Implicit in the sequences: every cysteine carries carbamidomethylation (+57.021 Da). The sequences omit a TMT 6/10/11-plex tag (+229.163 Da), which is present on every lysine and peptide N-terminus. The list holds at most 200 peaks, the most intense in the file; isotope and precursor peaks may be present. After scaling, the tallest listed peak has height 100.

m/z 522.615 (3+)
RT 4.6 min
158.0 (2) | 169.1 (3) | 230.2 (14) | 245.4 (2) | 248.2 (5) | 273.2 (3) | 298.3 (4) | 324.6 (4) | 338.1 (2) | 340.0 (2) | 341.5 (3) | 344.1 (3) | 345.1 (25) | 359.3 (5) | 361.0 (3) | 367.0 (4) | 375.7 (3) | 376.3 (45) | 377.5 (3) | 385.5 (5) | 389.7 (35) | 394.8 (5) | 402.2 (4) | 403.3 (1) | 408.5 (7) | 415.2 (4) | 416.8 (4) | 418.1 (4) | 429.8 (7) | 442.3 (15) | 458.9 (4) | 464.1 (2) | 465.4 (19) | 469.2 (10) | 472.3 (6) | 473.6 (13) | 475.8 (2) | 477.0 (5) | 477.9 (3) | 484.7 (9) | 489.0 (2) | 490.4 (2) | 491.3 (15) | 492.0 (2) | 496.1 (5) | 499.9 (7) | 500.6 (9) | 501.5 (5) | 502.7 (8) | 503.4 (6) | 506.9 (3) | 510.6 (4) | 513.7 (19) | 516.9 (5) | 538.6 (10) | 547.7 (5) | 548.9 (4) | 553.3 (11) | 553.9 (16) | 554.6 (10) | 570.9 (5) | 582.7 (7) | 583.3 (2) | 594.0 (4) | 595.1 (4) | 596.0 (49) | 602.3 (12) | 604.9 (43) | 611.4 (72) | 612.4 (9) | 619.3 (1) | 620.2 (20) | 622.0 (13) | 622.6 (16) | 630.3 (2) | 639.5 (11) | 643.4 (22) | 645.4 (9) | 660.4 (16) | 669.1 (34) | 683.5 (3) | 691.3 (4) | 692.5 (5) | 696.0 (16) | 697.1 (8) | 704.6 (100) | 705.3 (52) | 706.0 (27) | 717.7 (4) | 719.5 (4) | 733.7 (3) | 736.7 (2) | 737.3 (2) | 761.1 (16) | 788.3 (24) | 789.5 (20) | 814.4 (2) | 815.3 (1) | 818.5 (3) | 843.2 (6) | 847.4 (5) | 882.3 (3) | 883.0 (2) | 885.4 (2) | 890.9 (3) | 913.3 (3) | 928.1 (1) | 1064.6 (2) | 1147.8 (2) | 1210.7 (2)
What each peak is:
376.3,y1 +K
491.3,y2 +D
620.2,y3 +E
691.3,y4 +A
788.3,y5 +P
554.6,y7++ +YR
611.4,y9++ +GG
345.1,b1 +D
230.2,b3++ +GG
389.7,b5++ +YR
473.6,b7++ +PA
538.6,b8++ +E
596.0,b9++ +D
602.3,y9-H2O++ or y3-H2O
Proposed sequence: DGGYRPAEDK 99%
Modifications: only the fixed ones
Elemental formula: C62[13C]8H110N16[15N]2O22
Matched intensity: 31%
Backbone bonds with an ion: 7 of 9
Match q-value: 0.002
Protein match: E3 SUMO-protein ligase ZBED1 (ZBED1, O96006)
Stretches of unproven order: Y4-R5

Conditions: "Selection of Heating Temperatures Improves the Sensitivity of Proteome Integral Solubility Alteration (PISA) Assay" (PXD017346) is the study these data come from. The sample analysed here came from Homo sapiens. Lysates reduced (TCEP), alkylated (iodoacetamide), SP3 on-bead Lys-C/trypsin digestion, TMT labelling, pooling, high-pH reversed-phase fractionation into 24 fractions; LC-MS/MS with FAIMS on Orbitrap Fusion. Experimental condition: material: cell line lysate. The proteins had been digested by trypsin. Instrument: Orbitrap Fusion, CID. MS2 resolution: low (0.5 m/z tolerance).